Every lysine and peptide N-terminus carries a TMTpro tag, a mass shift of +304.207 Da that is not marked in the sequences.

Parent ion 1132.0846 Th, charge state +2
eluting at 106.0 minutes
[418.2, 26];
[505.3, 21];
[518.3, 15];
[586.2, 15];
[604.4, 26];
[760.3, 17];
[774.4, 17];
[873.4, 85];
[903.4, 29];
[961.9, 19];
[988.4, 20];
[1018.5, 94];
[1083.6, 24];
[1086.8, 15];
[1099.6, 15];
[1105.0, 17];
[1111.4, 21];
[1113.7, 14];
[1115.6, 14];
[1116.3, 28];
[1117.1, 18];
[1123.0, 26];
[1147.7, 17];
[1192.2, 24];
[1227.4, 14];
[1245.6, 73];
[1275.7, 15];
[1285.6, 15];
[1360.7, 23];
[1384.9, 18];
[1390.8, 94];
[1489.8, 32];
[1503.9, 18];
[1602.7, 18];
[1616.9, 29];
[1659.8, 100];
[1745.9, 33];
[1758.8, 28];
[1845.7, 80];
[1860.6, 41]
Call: LSVGLEDEQDLLEDLDR
Reliability: 99%
Modified residues: only the fixed ones | Elemental formula: C90[13C]7H160N22[15N]2O37 | Precursor mass error: -0.2 ppm | Cleavages seen: 14 of 16 | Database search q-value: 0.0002 | Precursor neutral mass: 2262.155 Da
Labelled peaks: b1+ 418.2, b2+ 505.3, y4+ 518.3, b3-H2O+ 586.2, b3+ 604.4, y6+ 760.3, b5+ 774.4, y7+ 873.4, b6+ 903.4, y8+ 988.4, b7+ 1018.5, y9-NH3+ 1099.6, y9+ 1116.3, p-H2O++ 1123.0, b8+ 1147.7, y10-H2O+ 1227.4, y10+ 1245.6, b9+ 1275.7, y11+ 1360.7, b10+ 1390.8, y12+ 1489.8, b11+ 1503.9, y13+ 1602.7, b12+ 1616.9, y14+ 1659.8, b13+ 1745.9, y15+ 1758.8, y16+ 1845.7, b14+ 1860.6

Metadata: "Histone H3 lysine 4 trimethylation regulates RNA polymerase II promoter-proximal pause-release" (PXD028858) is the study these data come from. The sample was obtained from Mus musculus. Sample details: strain: E14 embryonic stem cells, DPY30-mAID; material: cells; extract: immunoprecipitate; mixed conditions: vehicle (DMSO) 0 h and auxin 8 h; anti-RNA polymerase II and IgG control pull-downs. Cleaved with trypsin. The spectra come from Orbitrap Fusion Lumos, and fragmentation was by CID. MS2 resolution: low (0.5 m/z tolerance).